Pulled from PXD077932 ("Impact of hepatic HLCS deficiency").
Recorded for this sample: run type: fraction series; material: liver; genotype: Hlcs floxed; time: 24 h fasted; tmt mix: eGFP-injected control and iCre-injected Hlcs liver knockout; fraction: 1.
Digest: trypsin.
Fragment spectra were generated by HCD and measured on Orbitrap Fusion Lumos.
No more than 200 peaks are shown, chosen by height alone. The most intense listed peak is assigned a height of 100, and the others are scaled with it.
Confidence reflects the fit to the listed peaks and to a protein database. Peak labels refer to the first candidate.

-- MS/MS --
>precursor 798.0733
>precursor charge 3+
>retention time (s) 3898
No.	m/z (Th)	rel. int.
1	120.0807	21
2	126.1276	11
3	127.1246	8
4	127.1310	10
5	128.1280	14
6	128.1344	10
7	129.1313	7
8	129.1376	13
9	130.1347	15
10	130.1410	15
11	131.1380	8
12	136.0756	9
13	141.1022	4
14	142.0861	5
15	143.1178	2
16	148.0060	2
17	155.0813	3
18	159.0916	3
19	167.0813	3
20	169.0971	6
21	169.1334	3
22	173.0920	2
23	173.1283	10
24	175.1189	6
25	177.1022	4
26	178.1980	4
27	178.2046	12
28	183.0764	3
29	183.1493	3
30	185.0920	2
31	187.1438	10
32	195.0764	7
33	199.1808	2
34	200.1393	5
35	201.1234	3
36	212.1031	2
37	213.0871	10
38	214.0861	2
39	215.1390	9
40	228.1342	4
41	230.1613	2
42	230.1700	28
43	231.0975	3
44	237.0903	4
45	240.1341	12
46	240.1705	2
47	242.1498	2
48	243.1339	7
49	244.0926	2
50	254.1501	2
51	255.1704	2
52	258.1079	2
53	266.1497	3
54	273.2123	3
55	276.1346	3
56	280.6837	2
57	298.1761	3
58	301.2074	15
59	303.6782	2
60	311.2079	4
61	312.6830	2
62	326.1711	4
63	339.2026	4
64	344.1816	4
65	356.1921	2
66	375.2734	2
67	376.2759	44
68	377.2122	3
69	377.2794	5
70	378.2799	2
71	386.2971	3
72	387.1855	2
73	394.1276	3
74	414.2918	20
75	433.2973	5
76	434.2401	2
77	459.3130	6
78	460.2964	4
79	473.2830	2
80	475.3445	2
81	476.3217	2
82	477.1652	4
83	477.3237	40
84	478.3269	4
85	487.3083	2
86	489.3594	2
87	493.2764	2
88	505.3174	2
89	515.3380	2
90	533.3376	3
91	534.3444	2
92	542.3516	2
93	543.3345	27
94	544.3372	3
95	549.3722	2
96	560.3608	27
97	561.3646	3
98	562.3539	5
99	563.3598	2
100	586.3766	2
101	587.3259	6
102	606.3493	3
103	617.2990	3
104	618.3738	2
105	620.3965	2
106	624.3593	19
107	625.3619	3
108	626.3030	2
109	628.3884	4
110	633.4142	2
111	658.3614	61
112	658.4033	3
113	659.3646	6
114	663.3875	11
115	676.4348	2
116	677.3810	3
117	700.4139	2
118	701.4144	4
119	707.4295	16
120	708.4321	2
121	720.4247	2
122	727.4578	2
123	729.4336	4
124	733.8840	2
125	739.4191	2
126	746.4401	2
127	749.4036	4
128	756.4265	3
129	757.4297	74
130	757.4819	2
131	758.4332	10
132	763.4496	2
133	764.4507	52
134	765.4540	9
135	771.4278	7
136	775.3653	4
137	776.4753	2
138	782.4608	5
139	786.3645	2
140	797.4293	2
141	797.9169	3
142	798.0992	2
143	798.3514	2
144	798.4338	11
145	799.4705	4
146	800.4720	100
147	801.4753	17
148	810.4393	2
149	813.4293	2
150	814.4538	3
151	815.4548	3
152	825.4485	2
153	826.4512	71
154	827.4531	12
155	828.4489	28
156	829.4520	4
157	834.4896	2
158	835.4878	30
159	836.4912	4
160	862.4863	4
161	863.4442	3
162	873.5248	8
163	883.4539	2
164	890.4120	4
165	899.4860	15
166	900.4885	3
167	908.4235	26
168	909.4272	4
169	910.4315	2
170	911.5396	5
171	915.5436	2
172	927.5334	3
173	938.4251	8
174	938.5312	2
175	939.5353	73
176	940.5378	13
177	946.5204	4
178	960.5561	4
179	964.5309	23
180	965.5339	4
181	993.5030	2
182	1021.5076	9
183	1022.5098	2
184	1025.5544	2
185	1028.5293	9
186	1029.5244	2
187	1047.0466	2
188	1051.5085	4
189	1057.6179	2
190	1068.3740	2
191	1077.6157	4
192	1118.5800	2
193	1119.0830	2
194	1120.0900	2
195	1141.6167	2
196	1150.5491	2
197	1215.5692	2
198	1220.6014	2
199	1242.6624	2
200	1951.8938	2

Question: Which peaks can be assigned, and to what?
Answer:
376.2759,y1 +K(+229.16)
477.3237,y2 +T
624.3593,y3 +M(+15.99)
312.6830,y3^2
771.4278,y4 +F
828.4489,y5 +G
899.4860,y6 +A
1028.5293,y7 +E
1141.6167,y8 +I
1242.6624,y9 +T
617.2990,y14^3
301.2074,b1 +(+229.16)-A
414.2918,b2 +L
543.3345,b3 +E
658.3614,b4 +D
757.4297,b5 +V
908.4235,b6 +C(+47.98)
1021.5076,b7 +I
1150.5491,b8 +E
459.3130,y2-H2O
460.2964,y2-NH3
230.1613,y2-H2O^2
560.3608,y3-CH4SO
606.3493,y3-H2O
280.6837,y3-CH4SO^2
303.6782,y3-H2O^2
707.4295,y4-CH4SO
377.2122,y4-H2O^2
764.4507,y5-CH4SO
810.4393,y5-H2O
835.4878,y6-CH4SO
964.5309,y7-CH4SO
1077.6157,y8-CH4SO
739.4191,b5-H2O
890.4120,b6-H2O
273.2123,a1
386.2971,a2
515.3380,a3
729.4336,a5
258.1079,EAG internal
276.1346,AGF internal
326.1711,IET-H2O internal
344.1816,IET internal
394.1276,C(+47.98)IE internal
120.0807,F immonium
230.1700,tag ion
126.1276,reporter
127.1246,reporter
127.1310,reporter
128.1280,reporter
128.1344,reporter
129.1313,reporter
129.1376,reporter
130.1347,reporter
130.1410,reporter
131.1380,reporter
377.2794,y1 M+1
378.2799,y1 M+2
478.3269,y2 M+1
544.3372,b3 M+1
561.3646,y3-CH4SO M+1
625.3619,y3 M+1
659.3646,b4 M+1
708.4321,y4-CH4SO M+1
758.4332,b5 M+1
765.4540,y5-CH4SO M+1
829.4520,y5 M+1
836.4912,y6-CH4SO M+1
900.4885,y6 M+1
909.4272,b6 M+1
910.4315,b6 M+2
965.5339,y7-CH4SO M+1
1022.5098,b7 M+1
1029.5244,y7 M+1

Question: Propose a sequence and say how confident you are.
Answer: (+229.16)-ALEDVC(+47.98)IETIEAGFM(+15.99)TK(+229.16) (prob. 90%)